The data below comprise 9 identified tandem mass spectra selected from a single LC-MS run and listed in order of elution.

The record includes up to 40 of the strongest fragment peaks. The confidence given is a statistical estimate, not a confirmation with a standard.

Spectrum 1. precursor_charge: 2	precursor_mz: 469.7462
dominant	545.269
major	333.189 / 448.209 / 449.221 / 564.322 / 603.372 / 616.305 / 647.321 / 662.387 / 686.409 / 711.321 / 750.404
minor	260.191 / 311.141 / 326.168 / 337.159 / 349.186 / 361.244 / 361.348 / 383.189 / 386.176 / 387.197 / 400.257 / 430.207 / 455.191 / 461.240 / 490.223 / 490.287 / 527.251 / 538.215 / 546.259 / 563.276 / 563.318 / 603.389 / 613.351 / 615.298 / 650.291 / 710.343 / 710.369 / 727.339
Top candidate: STM[Oxidation]IETLK [probable, 90%]
Assignments: y3 at 361.244, precursor-NH3(2+) at 461.240, y4 at 490.287, y5 at 603.372, b6-CH4SO at 615.298, y6-CH4SO at 686.409, y6 at 750.404

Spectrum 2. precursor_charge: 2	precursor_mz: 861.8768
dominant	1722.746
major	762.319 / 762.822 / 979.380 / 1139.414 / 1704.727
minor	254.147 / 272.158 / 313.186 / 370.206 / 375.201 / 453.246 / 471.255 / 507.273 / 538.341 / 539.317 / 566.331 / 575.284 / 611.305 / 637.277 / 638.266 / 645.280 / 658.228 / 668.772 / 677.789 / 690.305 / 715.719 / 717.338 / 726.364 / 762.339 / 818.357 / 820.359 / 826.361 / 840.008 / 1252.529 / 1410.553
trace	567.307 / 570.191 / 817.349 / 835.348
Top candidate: AQLGTLC[Carbamidomethyl]C[Carbamidomethyl]EDAEEAR [confident, 99%]
Assignments: LGT internal at 272.158, b3 at 313.186, b4 at 370.206, y3 at 375.201, b5-H2O at 453.246, b5 at 471.255, b6-H2O at 566.331, b6-NH3 at 567.307, y5 at 575.284, y11-NH3(2+) at 668.772, y6 at 690.305, b7-H2O at 726.364, y13(2+) at 762.319, y13(2+) M+1 at 762.822, y14-H2O(2+) at 817.349, y14(2+) at 826.361, y8 at 979.380, y9 at 1139.414, y12 at 1410.553, precursor at 1722.746

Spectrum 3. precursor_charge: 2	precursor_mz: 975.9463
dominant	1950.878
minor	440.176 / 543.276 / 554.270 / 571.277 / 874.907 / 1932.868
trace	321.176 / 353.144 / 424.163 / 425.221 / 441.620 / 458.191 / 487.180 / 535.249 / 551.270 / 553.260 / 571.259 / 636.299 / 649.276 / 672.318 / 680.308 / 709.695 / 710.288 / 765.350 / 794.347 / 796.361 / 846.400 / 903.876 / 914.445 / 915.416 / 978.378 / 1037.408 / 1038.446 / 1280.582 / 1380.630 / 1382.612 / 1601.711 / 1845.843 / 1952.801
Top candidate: SDGPTITELNENETEKSS [confident, 99%]
Assignments: y3 at 321.176, b5-H2O at 440.176, b5 at 458.191, NENE internal at 487.180, a6 at 543.276, y5 at 551.270, b6-H2O at 553.260, b6 at 571.277, b7 at 672.318, y6 at 680.308, y7 at 794.347, y15(2+) at 846.400, y16(2+) at 874.907, b9 at 914.445, y12 at 1380.630, b13-H2O at 1382.612, b17 at 1845.843, precursor at 1950.878

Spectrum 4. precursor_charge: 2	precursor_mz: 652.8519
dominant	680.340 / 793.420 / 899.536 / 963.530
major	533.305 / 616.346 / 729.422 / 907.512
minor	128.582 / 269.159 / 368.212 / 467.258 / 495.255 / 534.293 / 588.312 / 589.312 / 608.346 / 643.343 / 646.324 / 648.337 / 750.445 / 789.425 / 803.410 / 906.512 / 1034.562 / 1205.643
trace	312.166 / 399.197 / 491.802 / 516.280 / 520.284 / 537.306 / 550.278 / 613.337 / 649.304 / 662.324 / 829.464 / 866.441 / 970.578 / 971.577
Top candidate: VGNAGLLM[Oxidation]SGLTR [confident, 99%]
Assignments: b5 at 399.197, b6-NH3 at 495.255, y5-NH3 at 516.280, y5 at 533.305, b7-NH3 at 608.346, y6-CH4SO at 616.346, y6-H2O at 662.324, y6 at 680.340, y7-CH4SO at 729.422, y7 at 793.420, y9-CH4SO at 899.536, y8 at 906.512, y9 at 963.530, y10 at 1034.562, y12 at 1205.643

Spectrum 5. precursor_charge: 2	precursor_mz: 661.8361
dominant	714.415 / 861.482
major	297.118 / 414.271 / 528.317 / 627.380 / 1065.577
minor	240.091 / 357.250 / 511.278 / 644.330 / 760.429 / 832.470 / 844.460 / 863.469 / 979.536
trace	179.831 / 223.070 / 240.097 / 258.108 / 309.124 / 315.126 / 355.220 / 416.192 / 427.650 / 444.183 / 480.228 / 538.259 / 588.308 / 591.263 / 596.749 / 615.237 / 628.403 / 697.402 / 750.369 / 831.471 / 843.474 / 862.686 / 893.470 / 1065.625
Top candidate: EQGFFSVNGPLK [confident, 99%]
Assignments: b2-H2O at 240.097, b2 at 258.108, b3-H2O at 297.118, b3 at 315.126, y3 at 357.250, y4 at 414.271, b4-H2O at 444.183, QGFF internal at 480.228, y5 at 528.317, y11-H2O(2+) at 588.308, b5-H2O at 591.263, y6 at 627.380, y7 at 714.415, y8-H2O at 843.474, y8-NH3 at 844.460, y8 at 861.482, y10 at 1065.577

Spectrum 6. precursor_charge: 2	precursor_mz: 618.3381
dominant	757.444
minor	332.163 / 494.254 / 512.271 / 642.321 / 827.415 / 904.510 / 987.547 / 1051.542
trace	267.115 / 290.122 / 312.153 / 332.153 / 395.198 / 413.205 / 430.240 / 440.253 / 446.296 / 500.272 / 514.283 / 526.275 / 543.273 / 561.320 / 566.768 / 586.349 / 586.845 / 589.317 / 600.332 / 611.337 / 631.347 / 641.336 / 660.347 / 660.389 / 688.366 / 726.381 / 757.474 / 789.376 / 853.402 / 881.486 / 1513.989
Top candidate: AIM[Oxidation]FPVDTVVK [confident, 99%]
Assignments: PVD internal at 312.153, b3 at 332.163, y4 at 446.296, PVDTV internal at 512.271, y9(2+) at 526.275, y5 at 561.320, PVDTVV internal at 611.337, y6 at 660.389, b7-CH4SO at 726.381, y7 at 757.444, y8 at 904.510, y9-CH4SO at 987.547, y9 at 1051.542

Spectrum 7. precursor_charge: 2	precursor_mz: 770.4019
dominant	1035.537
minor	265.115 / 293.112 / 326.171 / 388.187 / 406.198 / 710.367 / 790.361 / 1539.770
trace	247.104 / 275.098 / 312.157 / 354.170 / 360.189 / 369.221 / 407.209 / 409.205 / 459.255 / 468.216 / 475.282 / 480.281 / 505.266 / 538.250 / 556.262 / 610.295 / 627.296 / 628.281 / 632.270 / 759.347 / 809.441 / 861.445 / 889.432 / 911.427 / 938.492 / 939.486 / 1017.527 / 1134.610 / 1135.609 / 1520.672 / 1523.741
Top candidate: EYIVPEVTEAYVK [confident, 99%]
Assignments: a2 at 265.115, b2-H2O at 275.098, b2 at 293.112, VPE internal at 326.171, b3-H2O at 388.187, b3 at 406.198, y4 at 480.281, b4 at 505.266, PEVTE internal at 556.262, PEVTEA internal at 627.296, y6 at 710.367, y7 at 809.441, y8 at 938.492, y9-H2O at 1017.527, y9 at 1035.537, y10 at 1134.610, y10 M+1 at 1135.609

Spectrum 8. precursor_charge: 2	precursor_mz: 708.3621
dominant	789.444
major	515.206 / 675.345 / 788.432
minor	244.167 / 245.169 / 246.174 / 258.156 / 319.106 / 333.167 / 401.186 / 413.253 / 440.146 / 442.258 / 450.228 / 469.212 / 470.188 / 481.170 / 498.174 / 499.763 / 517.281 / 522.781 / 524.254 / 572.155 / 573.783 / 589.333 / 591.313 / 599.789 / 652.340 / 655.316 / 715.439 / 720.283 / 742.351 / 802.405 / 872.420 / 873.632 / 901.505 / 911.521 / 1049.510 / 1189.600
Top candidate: NIGDDILSAC[Carbamidomethyl]IPK [probable, 90%]
Assignments: y2 at 244.167, SAC[Carbamidomethyl] internal at 319.106, y8-H2O(2+) at 442.258, b5-NH3 at 498.174, y9-H2O(2+) at 499.763, b5 at 515.206, y4 at 517.281, y6 at 675.345, y7 at 788.432, y8 at 901.505

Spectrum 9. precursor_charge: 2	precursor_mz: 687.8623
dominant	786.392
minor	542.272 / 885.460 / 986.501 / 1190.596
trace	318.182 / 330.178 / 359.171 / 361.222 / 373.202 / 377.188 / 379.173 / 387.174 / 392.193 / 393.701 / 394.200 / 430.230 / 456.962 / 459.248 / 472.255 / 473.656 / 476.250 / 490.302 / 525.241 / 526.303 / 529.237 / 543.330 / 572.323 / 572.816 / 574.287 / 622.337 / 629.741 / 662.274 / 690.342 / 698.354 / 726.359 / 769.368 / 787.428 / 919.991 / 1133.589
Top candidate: IAGFTVPFFYGR [confident, 99%]
Assignments: y6(2+) at 393.701, b5-H2O at 472.255, y4-NH3 at 525.241, y4 at 542.272, y6-NH3 at 769.368, y6 at 786.392, y7 at 885.460, y8 at 986.501, y10 at 1190.596

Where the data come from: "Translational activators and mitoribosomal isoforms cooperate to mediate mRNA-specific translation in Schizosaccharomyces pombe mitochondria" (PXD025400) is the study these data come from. The sample material stems from Schizosaccharomyces pombe 927. Recorded for this sample: material: mitochondria; extract: anti-cMyc immunoprecipitate. Proteolysis was carried out with trypsin. Tandem mass spectra were obtained on timsTOF Pro.